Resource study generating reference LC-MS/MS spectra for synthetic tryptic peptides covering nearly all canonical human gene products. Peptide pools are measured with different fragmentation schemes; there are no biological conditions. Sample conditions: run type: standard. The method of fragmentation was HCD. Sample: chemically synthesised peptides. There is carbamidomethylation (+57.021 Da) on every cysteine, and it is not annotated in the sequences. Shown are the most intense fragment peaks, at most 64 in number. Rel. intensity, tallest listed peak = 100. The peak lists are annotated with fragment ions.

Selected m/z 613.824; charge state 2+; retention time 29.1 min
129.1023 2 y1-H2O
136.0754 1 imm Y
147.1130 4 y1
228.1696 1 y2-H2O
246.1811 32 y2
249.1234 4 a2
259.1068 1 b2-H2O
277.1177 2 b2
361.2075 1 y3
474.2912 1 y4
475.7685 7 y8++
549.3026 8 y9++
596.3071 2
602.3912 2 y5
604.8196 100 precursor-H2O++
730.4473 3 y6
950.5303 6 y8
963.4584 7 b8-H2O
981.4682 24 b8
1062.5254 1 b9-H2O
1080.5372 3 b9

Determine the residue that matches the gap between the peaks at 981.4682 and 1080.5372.
The peaks are 99.0690 apart, matching valine (V) with residue mass 99.0684.

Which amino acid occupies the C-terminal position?
K, lysine.

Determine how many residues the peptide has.
The peptide has 10 residues.

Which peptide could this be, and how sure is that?
EFGYQKLDVK, confident, 99%

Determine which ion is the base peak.
m/z 604.8196 is precursor-H2O++: the whole peptide after loss of water.